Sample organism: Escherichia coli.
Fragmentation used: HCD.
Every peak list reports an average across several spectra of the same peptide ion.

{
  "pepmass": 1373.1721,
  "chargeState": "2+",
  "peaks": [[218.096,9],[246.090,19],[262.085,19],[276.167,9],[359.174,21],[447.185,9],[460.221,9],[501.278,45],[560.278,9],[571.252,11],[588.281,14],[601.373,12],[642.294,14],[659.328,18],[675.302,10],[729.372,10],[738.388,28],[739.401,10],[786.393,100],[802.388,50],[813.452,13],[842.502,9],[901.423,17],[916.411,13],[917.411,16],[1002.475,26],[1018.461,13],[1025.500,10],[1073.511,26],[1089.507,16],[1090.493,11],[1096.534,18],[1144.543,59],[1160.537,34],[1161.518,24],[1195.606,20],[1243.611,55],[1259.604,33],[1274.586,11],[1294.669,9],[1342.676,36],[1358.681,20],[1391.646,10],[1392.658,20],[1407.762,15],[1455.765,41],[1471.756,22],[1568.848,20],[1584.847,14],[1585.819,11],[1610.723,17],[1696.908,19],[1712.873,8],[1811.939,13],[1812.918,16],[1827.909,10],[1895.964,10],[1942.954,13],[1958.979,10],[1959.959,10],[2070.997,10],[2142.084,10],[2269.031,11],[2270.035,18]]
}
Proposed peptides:
1) NMITG[Oxidation]AAQMDGAILVVAATDGPMPQTR - confident, 99%
Formula: C114H193N33O39S3 | Cleavages seen: 20 of 26 | Order not fixed by the main ion series: N1-M2, G5-A6, G11-A12, P22-M23, P24-Q25, T26-R27
Fragment ions: y2 = 276.167 | y4 = 501.278 | y6 = 729.372 | y7 = 786.393 | y8 = 901.423 | y9 = 1002.475 | y10 = 1073.511 | y11 = 1144.543 | y12 = 1243.611 | y13 = 1342.676 | y14 = 1455.765 | y15 = 1568.848 | y17 = 1696.908 | y18 = 1811.939 | y19 = 1942.954 | y21 = 2142.084 | b2 = 246.090 | b3 = 359.174 | b4 = 460.221 | b7 = 675.302 | b20 = 1959.959 | b9-18 = 916.411 | b19-17 = 1827.909 | a2 = 218.096 | y18 13C = 1812.918